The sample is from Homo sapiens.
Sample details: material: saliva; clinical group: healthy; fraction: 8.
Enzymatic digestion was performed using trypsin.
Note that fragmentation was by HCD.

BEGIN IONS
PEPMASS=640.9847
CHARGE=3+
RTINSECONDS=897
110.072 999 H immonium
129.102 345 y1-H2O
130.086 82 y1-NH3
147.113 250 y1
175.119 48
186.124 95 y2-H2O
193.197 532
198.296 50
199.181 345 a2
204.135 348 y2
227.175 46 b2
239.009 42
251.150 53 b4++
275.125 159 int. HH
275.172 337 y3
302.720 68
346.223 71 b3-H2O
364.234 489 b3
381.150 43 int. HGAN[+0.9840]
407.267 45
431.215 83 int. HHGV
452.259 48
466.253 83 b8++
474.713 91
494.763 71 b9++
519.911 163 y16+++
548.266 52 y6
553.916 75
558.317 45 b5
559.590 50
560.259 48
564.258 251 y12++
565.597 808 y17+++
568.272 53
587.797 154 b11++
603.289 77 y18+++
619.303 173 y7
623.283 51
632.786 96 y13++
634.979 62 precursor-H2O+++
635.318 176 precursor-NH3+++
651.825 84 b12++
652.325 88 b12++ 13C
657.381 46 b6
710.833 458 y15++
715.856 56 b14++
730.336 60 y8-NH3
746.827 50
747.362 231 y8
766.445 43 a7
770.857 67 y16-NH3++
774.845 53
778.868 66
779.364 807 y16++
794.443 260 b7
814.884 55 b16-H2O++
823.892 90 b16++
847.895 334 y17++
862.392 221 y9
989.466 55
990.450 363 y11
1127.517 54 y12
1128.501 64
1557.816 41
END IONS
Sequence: LIHHGVHHGAN[+0.9840]QAGSEAGK, 99%
Modifications: deamidation on N11 | Theoretical neutral mass: 1919.9351 Da | Intensity explained: 86% | Backbone bonds with an ion: 17 of 18 | Source protein: Suprabasin (SBSN, Q6UWP8) | Residues: 133-151 | Observed mass: 1919.932 Da | Stretches of unproven order: S15-E16